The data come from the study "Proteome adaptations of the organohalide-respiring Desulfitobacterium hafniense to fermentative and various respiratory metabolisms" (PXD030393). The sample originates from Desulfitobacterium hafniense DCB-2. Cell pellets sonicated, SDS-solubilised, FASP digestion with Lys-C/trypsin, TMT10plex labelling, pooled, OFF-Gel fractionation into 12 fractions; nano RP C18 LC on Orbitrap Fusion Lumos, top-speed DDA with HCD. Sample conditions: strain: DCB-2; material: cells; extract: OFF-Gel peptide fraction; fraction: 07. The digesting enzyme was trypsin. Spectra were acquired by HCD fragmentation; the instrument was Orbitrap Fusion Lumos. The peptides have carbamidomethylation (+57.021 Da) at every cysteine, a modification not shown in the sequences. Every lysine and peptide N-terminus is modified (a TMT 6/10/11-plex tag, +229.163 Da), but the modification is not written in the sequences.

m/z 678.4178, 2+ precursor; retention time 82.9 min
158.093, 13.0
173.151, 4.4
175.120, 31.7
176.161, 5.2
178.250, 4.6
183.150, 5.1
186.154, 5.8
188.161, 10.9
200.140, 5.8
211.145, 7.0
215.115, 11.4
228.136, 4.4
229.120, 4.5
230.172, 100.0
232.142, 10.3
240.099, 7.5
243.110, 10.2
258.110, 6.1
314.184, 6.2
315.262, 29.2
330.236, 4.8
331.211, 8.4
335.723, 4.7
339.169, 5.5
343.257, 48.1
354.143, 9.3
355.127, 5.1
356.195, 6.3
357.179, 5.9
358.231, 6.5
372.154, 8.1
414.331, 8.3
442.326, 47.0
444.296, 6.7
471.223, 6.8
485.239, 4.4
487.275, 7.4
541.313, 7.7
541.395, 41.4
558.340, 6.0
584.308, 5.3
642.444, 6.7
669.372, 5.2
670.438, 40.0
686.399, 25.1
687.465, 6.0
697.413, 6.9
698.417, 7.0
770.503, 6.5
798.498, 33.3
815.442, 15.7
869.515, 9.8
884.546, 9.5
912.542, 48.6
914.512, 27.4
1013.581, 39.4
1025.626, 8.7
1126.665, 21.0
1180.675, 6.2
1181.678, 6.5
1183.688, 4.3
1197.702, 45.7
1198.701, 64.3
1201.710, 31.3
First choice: LVVEQNIVGR (99%)
Mods: only the fixed ones
Molecular formula: C57[13C]4H107N16[15N]O17
Monoisotopic mass: 1354.8135 Da
Mass error: +5.5 ppm
Explained intensity: 72%
Cleavages seen: 9 of 9
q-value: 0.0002
From protein: D-alanine--D-alanine ligase (ddl, B8FWD5)
Location: 216-225
Measured neutral mass: 1354.821 Da
Residues whose order the peaks leave open: none
Peak assignments:
158.093 y1-NH3
175.120 y1
200.140 int(NI-CO)
215.115 y2-NH3
228.136 int(NI)
229.120 int(VE)
230.172 tag ion
232.142 y2
240.099 int(EQ-H2O)
243.110 int(QN)
258.110 int(EQ)
314.184 y3-NH3
315.262 a1
331.211 y3
339.169 int(VEQ-H2O)
343.257 b1
354.143 int(EQN-H2O)
356.195 int(QNI)
357.179 int(VEQ)
372.154 int(EQN)
414.331 a2
442.326 b2
444.296 y4
471.223 int(VEQN)
485.239 int(EQNI)
541.313 y5-NH3
541.395 b3
558.340 y5
642.444 a4
669.372 y6-NH3
670.438 b4
686.399 y6
770.503 a5
798.498 b5
815.442 y7
884.546 a6
912.542 b6
914.512 y8
1013.581 y9
1025.626 b7